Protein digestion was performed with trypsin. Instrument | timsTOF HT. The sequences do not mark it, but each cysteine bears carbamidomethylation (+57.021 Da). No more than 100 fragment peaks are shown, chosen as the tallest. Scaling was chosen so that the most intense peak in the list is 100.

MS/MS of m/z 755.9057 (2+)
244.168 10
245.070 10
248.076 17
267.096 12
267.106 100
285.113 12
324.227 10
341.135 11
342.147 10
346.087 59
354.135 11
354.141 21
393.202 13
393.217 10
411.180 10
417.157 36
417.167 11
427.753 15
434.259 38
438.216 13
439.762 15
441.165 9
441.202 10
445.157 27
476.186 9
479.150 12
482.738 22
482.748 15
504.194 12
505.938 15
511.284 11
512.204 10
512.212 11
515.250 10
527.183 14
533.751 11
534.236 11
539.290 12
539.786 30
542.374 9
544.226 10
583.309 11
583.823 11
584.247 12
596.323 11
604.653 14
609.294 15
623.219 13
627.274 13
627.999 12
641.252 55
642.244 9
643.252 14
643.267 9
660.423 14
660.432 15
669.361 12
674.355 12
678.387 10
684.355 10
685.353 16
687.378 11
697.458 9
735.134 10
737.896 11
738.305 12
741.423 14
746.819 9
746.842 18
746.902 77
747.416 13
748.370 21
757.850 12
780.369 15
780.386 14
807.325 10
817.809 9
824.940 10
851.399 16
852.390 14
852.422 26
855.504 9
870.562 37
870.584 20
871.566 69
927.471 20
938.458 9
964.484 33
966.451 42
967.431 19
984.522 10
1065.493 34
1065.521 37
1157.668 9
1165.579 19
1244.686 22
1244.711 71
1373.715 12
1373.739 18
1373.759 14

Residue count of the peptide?
14 residues long.

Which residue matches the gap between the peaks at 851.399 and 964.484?
The spacing of 113.085 matches leucine or isoleucine (L/I), whose residue mass is 113.084.

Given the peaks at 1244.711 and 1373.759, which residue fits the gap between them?
Gap of 129.048 observed, consistent with residue mass 129.043 for glutamate (E).

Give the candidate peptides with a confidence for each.
HESSAEPILLSSIK (prob. 99%)

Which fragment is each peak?
b2 at 267.106; PIL internal at 324.227; b3 at 354.141; y4 at 434.259; b4 at 441.165; b9++ at 482.738; b5 at 512.212; b10++ at 539.290; b6 at 641.252; y6 at 660.432; y13-H2O++ at 678.387; y13++ at 687.378; b7 at 738.305; prec-H2O++ at 746.902; b8 at 851.399; y8 at 870.562; b9 at 964.484; y11 at 1157.668; y12 at 1244.711; y13 at 1373.759

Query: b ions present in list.
b2, b3, b4, b5, b6, b7, b8, b9 and b10.